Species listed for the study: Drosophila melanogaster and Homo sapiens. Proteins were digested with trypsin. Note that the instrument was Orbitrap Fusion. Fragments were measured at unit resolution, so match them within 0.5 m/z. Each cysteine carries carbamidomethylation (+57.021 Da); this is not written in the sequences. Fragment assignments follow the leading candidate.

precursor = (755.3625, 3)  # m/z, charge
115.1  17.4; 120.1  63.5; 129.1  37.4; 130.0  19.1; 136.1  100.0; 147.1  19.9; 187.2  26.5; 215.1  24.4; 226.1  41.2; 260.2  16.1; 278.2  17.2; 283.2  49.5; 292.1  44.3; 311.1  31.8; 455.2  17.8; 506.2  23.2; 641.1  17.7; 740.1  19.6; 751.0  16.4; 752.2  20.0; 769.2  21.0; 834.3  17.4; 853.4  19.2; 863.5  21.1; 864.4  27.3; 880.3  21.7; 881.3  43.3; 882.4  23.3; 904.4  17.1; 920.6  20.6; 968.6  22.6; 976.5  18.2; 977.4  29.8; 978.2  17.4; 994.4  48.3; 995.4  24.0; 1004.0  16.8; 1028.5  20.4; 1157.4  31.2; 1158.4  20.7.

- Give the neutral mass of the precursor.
  The value is 2263.066 Da, the product of (m/z − 1.00728) and 3.

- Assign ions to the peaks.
  147.1 (y1 +K); 278.2 (y2 +M); 506.2 (y4 +DI); 880.3 (y7 +NFL); 1157.4 (y9 +YN); 292.1 (b2 +YQ); 455.2 (b3 +Y); 641.1 (b5 +AD); 769.2 (b6 +Q); 260.2 (y2-H2O); 752.2 (b6-NH3); 977.4 (y8-NH3 or b8-NH3); 994.4 (y8 or b8); 120.1 (Imm-F); 136.1 (Imm-Y); 1158.4 (y9 iso1)

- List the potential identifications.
  YQYADQPQIYNNFLDIMK
Confidence: 0.99
Close rivals: none

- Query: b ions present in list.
  b2, b3, b5 and b6.

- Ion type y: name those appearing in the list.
  y1, y2, y4, y7 and y9.